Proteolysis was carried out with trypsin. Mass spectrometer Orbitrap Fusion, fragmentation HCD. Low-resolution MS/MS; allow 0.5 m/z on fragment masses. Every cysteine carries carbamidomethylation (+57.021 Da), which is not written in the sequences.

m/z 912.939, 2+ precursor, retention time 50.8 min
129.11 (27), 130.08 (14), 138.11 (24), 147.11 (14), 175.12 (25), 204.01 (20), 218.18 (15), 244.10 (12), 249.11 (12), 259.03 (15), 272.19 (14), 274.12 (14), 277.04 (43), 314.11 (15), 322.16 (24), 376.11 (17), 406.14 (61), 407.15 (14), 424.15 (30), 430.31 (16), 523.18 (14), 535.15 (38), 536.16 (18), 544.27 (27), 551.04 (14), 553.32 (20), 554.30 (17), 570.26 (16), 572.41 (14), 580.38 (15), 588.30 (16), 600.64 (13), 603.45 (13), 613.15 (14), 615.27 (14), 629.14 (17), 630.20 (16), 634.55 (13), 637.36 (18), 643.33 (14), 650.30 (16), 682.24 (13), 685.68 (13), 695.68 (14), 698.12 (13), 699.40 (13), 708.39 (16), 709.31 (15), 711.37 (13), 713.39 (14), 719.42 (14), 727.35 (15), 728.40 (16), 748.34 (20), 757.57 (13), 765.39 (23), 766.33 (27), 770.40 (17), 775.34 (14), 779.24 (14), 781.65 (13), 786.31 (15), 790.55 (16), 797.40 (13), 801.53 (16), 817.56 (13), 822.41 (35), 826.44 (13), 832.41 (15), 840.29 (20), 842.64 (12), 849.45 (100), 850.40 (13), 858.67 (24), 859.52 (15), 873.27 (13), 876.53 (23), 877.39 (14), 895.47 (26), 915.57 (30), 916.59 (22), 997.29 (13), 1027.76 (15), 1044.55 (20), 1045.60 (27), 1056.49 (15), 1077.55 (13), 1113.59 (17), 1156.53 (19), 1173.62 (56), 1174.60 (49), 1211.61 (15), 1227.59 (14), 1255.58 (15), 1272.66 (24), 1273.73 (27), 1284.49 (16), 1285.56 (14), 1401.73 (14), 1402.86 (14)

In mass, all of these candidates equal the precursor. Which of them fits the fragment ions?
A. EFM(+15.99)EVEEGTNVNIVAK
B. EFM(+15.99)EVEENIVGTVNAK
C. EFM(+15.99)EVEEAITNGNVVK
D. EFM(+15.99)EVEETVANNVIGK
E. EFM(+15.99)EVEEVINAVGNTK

A fits best. Compare the matched b and y ions: 18 for A, 14 for B, 13 for C, 13 for D and 12 for E.

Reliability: 0.99
Ion assignments:
ion	m/z
b3-H2O	406.14
y11	1173.62
y11 isotope	1174.60
b2	277.04
b4-H2O	535.15
b3	424.15
y9	915.57
y1-H2O	129.11
y5	544.27
y12	1272.66
y9 isotope	916.59
y10	1044.55
b4	553.32
y11-NH3	1156.53
y4	430.31
y2	218.18
b2-H2O	259.03
y1	147.11
y13	1401.73
y13 isotope	1402.86
y6	643.33
b3-H2O isotope	407.15
y7	757.57
a2	249.11